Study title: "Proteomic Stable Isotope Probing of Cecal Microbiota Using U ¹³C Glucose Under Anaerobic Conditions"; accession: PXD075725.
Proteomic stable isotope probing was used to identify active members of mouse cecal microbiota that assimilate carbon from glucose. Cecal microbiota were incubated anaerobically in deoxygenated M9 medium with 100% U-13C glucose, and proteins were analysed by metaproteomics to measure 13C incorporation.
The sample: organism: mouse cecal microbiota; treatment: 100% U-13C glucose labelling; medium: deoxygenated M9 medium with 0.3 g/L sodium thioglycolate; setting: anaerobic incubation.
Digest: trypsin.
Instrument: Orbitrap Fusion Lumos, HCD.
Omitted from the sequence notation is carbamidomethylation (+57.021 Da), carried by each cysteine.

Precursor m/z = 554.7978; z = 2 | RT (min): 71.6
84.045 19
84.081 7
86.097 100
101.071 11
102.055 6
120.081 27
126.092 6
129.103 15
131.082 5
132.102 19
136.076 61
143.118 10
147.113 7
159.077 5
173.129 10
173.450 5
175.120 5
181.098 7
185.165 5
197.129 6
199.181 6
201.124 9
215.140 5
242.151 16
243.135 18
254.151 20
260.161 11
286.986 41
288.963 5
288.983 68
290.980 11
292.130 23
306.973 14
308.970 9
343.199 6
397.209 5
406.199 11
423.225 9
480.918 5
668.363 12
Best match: GTLAETIYQL [secure]
Mods: none; Chemical formula: C50H81N11O17; Theoretical neutral mass: 1107.5812 Da; Error: -0.1 ppm; Share of listed intensity explained: 57%; Bonds covered: 5 of 9
Ions assigned: 86.097: imm(L/I), 136.076: imm(Y), 292.130: int. YQ, 254.151: b3-H2O, 132.102: y1, 84.045: imm(E-H2O), 243.135: y2-NH3, 242.151: y2-H2O, 668.363: b7-H2O, 101.071: imm(Q), 406.199: y3-NH3, 260.161: y2, 423.225: y3, 343.199: b4, 197.129: int. TL-H2O, 102.055: imm(E), 131.082: a2, 215.140: int. TL, 159.077: b2